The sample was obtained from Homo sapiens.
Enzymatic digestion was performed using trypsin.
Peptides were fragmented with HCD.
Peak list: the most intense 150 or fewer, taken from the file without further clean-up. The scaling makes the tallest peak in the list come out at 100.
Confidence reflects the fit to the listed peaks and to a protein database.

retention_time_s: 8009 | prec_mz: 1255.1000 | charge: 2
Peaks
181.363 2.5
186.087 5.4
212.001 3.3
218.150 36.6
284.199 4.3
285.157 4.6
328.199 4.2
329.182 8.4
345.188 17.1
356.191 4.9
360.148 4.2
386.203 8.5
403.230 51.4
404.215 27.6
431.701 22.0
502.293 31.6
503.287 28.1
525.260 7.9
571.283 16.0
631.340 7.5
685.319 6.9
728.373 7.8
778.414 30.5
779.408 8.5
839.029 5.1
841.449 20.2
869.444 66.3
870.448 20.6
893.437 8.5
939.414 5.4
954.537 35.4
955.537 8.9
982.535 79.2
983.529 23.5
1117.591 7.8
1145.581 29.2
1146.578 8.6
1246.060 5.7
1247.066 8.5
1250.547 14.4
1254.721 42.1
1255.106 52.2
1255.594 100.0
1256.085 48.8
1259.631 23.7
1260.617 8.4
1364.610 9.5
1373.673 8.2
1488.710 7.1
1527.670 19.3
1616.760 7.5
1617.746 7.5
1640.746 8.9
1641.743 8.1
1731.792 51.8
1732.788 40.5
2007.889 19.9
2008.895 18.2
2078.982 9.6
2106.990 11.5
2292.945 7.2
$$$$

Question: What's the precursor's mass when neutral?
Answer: Result 2508.185 Da; calc: (m/z − 1.00728) × 2.

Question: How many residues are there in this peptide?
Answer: The peptide has 22 residues.

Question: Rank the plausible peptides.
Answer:
1) TSRPENAIIYNNNEDFQ[Deamidated]VGQAK - 0.98

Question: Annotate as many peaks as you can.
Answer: b9 at 982.535, b8 at 869.444, precursor²⁺ at 1255.106, b15 at 1731.792, y4 at 403.230, b15 iso1 at 1732.788, y2 at 218.150, a9 at 954.537, y5 at 502.293, y7 at 778.414, b10 at 1145.581, b11 at 1259.631, b8 iso1 at 870.448, a8 at 841.449, b17 at 2007.889, y13 at 1527.670, b17 iso1 at 2008.895, b3 at 345.188, b5 at 571.283, y11 at 1250.547, b18 at 2106.990, a18 at 2078.982, y12 at 1364.610, a9 iso1 at 955.537, y14 at 1640.746, b10 iso1 at 1146.578, y4-NH3 at 386.203, y8 at 893.437, y3-NH3 at 329.182, b12 at 1373.673, y14 iso1 at 1641.743, a10 at 1117.591, b14 at 1616.760, y6 at 631.340, b6 at 685.319, internal-NA at 186.087, internal-VGQA at 356.191, internal-VGQ at 285.157, y3-H2O at 328.199

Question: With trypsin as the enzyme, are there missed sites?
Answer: No, none.